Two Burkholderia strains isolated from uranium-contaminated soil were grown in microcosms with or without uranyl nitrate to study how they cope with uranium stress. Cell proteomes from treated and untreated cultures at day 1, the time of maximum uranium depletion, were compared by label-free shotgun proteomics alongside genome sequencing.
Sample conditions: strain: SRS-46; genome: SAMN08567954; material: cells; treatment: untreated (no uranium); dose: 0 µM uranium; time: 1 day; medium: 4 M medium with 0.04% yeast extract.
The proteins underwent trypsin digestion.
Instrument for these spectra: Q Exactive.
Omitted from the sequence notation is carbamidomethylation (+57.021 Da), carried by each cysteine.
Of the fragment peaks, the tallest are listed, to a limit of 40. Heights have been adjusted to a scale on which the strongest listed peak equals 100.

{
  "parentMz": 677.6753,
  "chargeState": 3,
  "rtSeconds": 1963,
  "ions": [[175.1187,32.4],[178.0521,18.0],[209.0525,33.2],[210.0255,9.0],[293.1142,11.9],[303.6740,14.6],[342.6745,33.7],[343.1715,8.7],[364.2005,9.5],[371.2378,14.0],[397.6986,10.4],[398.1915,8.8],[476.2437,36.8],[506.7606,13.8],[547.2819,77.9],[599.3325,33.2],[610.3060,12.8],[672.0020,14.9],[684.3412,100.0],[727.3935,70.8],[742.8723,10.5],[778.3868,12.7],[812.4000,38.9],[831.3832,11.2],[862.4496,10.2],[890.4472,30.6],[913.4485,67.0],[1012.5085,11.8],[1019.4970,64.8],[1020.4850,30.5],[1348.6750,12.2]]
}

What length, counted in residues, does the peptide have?
17 amino acid residues.

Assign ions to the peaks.
175.1187 = y1, 476.2437 = y4, 547.2819 = y5, 684.3412 = y6, 342.6745 = y6^2, 812.4000 = y7, 913.4485 = y8, 1012.5085 = y9, 506.7606 = y9^2, 371.2378 = b3, 599.3325 = b5, 727.3935 = b6, 364.2005 = b6^2, 890.4472 = b7, 1019.4970 = b8, 610.3060 = b10^2, 742.8723 = b12^2, 778.3868 = b13^2, 397.6986 = y7-18^2, 398.1915 = y7-17^2, 672.0020 = prec-17^3, 293.1142 = int YE

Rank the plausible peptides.
RLTPMQYEVTQHAATER (0.99)